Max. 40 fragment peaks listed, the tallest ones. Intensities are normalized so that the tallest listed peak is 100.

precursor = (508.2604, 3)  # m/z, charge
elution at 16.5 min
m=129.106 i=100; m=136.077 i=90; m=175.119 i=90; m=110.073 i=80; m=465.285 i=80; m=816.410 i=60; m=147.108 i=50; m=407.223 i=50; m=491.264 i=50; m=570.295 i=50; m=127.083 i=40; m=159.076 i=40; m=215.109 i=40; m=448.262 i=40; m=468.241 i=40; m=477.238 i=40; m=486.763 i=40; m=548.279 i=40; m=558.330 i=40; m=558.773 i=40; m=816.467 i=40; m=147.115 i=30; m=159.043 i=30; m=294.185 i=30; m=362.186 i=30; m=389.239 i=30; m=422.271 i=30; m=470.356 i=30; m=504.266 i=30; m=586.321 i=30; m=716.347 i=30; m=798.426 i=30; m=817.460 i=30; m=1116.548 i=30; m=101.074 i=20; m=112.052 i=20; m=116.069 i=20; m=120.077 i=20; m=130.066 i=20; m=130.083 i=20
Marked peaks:
147.115,y1 +K
407.223,y3 +PY
570.295,y4 +Y
136.077,b3++ +RGG
586.321,b6 +LTT
816.410,b8 +ET
477.238,b9++ +H
1116.548,b10 +Y
558.773,b10++
130.083,y1-NH3
798.426,b8-H2O
468.241,b9-H2O++
558.330,a6
110.073,imm(H)
Candidate: RGGLTTETHYPYK [high, 99%]
Modifications: none
Formula: C68H103N19O21
Calculated monoisotopic mass: 1521.7576 Da
Error: +1.2 ppm
Cleavages seen: 6 of 12
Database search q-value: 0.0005
Observed mass: 1521.759 Da
Order taken from the database: R1-G3, L4-T6, E7-T8, P11-Y12

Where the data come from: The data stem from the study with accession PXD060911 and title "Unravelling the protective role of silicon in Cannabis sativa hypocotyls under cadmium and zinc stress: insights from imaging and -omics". The sample was prepared from Cannabis sativa. Sample details: material: hypocotyl; treatment: cadmium + silicon. The proteins had been digested by trypsin. The peptide ions were fragmented by CID; the mass spectrometer was TripleTOF 6600.